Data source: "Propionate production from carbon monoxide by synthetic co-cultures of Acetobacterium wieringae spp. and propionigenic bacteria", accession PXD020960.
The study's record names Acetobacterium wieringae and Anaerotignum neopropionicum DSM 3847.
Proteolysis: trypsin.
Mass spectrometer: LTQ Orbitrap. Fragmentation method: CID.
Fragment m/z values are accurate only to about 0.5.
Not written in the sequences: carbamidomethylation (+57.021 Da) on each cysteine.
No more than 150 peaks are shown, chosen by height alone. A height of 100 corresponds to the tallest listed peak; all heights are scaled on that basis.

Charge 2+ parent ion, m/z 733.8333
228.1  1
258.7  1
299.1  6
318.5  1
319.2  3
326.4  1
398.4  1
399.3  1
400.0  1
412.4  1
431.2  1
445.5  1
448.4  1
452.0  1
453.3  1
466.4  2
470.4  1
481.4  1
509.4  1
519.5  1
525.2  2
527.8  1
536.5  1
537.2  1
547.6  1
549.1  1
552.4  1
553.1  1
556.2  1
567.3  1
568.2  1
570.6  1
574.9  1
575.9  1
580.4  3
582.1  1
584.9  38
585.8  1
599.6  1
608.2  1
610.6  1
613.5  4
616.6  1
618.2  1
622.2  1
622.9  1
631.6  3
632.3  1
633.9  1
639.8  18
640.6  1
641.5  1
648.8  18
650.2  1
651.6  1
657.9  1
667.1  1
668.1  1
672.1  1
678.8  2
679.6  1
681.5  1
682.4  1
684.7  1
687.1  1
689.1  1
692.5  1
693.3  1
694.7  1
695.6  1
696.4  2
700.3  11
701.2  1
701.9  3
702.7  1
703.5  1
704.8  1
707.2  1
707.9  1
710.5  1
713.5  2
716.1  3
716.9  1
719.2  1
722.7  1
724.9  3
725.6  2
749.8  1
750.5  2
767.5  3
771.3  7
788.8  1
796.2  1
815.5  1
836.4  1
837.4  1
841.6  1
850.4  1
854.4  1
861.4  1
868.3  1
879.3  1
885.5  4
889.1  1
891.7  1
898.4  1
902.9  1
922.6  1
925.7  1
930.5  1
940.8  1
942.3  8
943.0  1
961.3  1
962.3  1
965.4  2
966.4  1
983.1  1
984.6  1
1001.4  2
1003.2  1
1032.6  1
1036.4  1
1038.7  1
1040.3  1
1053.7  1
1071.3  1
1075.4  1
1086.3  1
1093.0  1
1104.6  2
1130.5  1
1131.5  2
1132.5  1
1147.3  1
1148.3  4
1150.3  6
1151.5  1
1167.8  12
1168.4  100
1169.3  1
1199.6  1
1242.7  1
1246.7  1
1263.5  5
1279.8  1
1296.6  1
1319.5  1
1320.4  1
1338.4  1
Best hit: VAQPEGNASFM[+15.9949]N[+0.9840]GK
Certainty: 98%
Mods: oxidation on M11 and deamidation on N12
Molecular formula: C61H95N17O23S
Calculated mass: 1465.6507 Da
Precursor error: +0.9 ppm
Explained intensity: 69%
Backbone bonds with an ion: 10 of 13
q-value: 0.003
Precursor neutral mass: 1465.652 Da
Fragment matches: 1168.4 [y11], 584.9 [y11++], 648.8 [y12++], 639.8 [y12-H2O++], 700.3 [y6], 942.3 [y9], 771.3 [y7], 299.1 [b3], 1263.5 [b12], 885.5 [y8], 1148.3 [b11], 613.5 [y5], 724.9 [parent-H2O++], 319.2 [y3], 767.5 [b8], 466.4 [y4], 750.5 [b8-NH3], 1169.3 [y11 isotope], 701.2 [y6 isotope]